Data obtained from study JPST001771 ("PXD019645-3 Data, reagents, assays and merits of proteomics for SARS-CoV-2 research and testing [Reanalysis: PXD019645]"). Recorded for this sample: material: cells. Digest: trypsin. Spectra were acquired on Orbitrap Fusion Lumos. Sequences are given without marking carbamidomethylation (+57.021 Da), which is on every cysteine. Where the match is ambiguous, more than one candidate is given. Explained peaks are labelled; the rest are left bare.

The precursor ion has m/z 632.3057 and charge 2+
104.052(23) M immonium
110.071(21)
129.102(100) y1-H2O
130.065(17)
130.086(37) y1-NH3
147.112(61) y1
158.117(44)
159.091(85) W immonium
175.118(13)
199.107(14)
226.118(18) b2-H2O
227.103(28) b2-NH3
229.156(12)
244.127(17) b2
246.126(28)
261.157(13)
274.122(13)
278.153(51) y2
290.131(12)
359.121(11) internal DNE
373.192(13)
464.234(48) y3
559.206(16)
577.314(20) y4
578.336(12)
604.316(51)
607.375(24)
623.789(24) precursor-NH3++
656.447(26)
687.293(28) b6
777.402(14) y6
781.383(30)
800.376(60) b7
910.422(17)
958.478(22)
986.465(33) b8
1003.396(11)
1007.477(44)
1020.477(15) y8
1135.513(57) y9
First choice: KDNEAEIWMK
Conf.: 99%
Mods: none | Elemental formula: C55H86N14O18S | Explained intensity: 62% | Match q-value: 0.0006 | Measured neutral mass: 1262.597 Da | Order not fixed by the main ion series: N3-E4, A5-E6